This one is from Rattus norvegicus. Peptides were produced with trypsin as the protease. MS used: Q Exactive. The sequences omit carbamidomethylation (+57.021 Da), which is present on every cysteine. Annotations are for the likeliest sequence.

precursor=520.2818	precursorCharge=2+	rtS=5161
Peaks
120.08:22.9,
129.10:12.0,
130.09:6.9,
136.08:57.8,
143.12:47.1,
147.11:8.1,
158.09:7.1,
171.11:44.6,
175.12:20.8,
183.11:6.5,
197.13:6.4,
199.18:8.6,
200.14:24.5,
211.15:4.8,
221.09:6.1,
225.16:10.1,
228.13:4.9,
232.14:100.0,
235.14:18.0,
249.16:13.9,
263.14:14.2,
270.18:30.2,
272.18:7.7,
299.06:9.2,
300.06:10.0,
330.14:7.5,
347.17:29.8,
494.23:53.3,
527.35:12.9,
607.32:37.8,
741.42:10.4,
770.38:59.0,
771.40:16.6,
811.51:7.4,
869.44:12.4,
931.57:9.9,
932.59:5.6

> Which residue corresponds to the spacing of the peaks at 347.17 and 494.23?
The distance between the peaks is 147.06, which fits the residue mass of phenylalanine (F), 147.07.

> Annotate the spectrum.
  232.14 y2
  770.38 y6
  136.08 Imm-Y
  494.23 y4
  143.12 a2
  171.11 b2
  607.32 y5
  270.18 b3
  347.17 y3
  120.08 Imm-F
  175.12 y1
  235.14 int(VY-CO)
  263.14 int(VY)
  869.44 y7
  330.14 y3-NH3
  158.09 y1-NH3

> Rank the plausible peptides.
GLVYIFN(+0.98)GR
Estimated confidence: 99%

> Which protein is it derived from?
Integrin subunit alpha V (Itgav, F1LZX9), residues 401 to 409 (other genes whose proteins hold it: 1).

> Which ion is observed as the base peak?
Assignment for m/z 232.14: y2, i.e. the last 2 residues (GR), charge 1+.

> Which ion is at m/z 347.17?
That's y3 at m/z 347.17, in other words the last 3 residues (NGR), charge 1+.